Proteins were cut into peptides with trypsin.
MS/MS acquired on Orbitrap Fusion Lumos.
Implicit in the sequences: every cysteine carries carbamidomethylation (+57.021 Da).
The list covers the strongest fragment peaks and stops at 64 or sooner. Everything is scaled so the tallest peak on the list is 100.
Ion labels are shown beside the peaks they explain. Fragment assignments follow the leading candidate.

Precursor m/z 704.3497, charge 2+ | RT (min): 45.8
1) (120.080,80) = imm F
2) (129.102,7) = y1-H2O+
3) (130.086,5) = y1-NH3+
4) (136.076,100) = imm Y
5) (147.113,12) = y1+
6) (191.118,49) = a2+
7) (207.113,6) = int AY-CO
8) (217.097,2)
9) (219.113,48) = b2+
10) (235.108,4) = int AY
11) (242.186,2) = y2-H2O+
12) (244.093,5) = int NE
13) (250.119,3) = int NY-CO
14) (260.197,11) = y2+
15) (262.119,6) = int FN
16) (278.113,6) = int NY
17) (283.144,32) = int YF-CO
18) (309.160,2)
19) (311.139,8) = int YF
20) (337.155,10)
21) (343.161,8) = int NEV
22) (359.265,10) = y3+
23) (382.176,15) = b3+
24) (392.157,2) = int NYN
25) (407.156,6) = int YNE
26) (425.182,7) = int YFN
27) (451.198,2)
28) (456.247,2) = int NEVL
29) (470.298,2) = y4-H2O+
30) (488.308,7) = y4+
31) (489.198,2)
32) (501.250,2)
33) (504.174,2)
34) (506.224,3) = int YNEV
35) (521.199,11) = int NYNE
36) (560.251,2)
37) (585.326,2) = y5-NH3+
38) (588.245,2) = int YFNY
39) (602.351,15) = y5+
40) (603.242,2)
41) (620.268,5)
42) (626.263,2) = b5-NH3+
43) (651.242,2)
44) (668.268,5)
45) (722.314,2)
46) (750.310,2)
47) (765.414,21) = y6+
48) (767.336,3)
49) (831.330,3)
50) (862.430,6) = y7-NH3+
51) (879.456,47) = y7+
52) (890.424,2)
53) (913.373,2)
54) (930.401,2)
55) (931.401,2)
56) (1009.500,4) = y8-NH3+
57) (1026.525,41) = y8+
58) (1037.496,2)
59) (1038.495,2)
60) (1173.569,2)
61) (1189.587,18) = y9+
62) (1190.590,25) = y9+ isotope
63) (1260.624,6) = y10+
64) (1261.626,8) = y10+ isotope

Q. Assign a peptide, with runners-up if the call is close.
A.
1) FAYFNYNEVLK, 99%

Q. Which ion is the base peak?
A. That peak, m/z 136.076, is imm Y: the immonium ion of tyrosine.